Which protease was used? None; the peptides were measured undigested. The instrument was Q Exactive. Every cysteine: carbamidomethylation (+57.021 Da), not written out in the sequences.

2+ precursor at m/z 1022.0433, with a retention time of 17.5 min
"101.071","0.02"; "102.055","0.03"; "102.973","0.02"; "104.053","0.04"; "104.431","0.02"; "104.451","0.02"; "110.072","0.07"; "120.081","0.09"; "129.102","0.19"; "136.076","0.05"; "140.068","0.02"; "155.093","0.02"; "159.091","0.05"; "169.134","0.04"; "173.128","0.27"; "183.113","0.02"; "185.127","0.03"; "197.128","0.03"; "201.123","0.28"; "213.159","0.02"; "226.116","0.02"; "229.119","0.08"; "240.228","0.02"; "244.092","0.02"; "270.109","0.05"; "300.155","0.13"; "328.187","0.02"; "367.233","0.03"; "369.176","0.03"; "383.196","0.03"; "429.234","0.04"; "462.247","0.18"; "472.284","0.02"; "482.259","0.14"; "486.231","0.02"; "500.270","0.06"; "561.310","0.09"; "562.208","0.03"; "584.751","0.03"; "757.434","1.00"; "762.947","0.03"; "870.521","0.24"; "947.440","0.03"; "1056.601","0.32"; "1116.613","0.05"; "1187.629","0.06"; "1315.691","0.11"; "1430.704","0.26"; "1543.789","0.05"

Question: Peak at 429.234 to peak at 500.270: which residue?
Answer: Gap of 71.036 observed, consistent with residue mass 71.037 for alanine (A).

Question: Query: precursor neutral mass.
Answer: It comes to 2042.072 Da, via (m/z − 1.00728) × 2.

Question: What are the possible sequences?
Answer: TVLDAIDQMWLPVVRTW, very strong

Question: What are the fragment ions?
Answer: 462.25 y3, 561.31 y4, 757.43 y6, 870.52 y7, 1056.60 y8, 1187.63 y9, 1315.69 y10, 1430.70 y11, 1543.79 y12, 201.12 b2, 429.23 b4, 500.27 b5, 183.11 b2-H2O, 482.26 b5-H2O, 173.13 a2, 169.13 PV-CO internal, 185.13 AI internal, 197.13 PV internal, 213.16 VL internal, 229.12 LD internal, 244.09 DQ internal, 300.16 LDA internal, 328.19 VLD internal, 101.07 immonium Q, 104.05 immonium M, 159.09 immonium W

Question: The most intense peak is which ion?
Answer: Assignment for m/z 757.434: y6, i.e. the last 6 residues (PVVRTW), charge 1+.

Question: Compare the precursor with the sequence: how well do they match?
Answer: Using the theoretical m/z of 1022.0402, one obtains an error of +3.0 ppm.

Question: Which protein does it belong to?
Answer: Phosphoglycerate mutase 1 (Pgam1, Q9DBJ1), residues 69 to 85.

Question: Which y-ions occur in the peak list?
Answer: y3, y4, y6, y7, y8, y9, y10, y11 and y12.